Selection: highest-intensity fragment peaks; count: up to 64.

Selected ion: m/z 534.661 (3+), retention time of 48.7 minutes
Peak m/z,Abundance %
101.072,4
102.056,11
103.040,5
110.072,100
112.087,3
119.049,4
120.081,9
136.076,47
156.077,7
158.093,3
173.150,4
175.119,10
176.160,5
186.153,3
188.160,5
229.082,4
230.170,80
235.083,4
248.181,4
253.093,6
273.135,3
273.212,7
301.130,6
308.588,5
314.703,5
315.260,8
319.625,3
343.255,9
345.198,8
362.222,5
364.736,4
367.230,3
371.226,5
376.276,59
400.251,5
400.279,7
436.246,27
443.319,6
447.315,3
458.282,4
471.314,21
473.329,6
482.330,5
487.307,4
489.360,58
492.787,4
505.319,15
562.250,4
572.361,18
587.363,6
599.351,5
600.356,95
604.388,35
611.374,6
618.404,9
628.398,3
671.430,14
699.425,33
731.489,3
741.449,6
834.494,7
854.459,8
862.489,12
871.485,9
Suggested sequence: (tmt)-RIEQDLLEK(tmt)
Assignment confidence: very high, 98%
Modifications: a TMT 6/10/11-plex tag on the N-terminus and a TMT 6/10/11-plex tag on K9
Formula: C65[13C]8H126N16[15N]2O21
Explained intensity: 29%
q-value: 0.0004
Protein: Nexilin (Nexn, Q7TPW1)
Neutral mass: 1600.961 Da
Order not shown by the fragments: R1-E3, Q4-D5
Fragment matches: 376.28 y1+ | 505.32 y2+ | 618.40 y3+ | 731.49 y4+ | 628.40 b3+ | 314.70 b3++ | 871.49 b5+ | 436.25 b5++ | 492.79 b6++ | 487.31 y2-H2O+ | 482.33 b2-NH3+ | 611.37 b3-NH3+ | 854.46 b5-NH3+ | 101.07 immonium Q | 102.06 immonium E | 112.09 immonium R-NH3 | 230.17 intact tag
Another precursor seems to contribute: (tmt)-IGAEVYHNLK(tmt), charge 3, m/z 534.65; its peaks: 400.28 b2+ | 471.31 b3+ | 489.36 y2+ | 600.36 b4+ | 699.43 b5+ | 862.49 b6+

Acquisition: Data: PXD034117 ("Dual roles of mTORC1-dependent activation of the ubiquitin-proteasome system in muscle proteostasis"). Material from Mus musculus was analysed. Conditions of this sample: material: skeletal muscle. Peptides were generated by digestion with trypsin. Analysis was carried out on Q Exactive HF.